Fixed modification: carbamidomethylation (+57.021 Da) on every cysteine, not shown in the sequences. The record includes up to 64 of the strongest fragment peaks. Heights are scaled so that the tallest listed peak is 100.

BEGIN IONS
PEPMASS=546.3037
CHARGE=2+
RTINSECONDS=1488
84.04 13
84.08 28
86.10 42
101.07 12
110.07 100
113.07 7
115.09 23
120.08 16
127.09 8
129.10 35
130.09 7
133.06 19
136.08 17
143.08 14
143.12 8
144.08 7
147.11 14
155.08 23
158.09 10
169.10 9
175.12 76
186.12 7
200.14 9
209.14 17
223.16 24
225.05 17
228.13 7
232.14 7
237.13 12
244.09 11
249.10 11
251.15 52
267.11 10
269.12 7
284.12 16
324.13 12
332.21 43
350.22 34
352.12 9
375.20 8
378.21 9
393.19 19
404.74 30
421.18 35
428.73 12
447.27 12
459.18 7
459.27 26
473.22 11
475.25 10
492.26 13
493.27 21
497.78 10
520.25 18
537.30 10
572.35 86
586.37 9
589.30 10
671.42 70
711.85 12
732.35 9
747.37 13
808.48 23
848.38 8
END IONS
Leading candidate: PGEHVLANVR
Est. probability: 99%
Measured neutral mass: 1090.593 Da
Interpreted peaks:
84.04: immonium E-H2O
86.10: immonium L/I
110.07: immonium H
127.09: a2
155.08: b2
158.09: y1-NH3
175.12: y1
209.14: internal HV-CO
237.13: internal HV
249.10: internal EH-H2O
267.11: internal EH
284.12: b3
324.13: internal GEH
350.22: internal HVL
393.19: a4
404.74: y7++
421.18: b4
459.27: y4
492.26: a5
497.78: y9++
520.25: b5
537.30: precursor-H2O++
572.35: y5
671.42: y6
808.48: y7

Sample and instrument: organism=Streptomyces peucetius subsp. caesius. Cleaved with trypsin. Spectra from Q Exactive HF, fragmentation method HCD.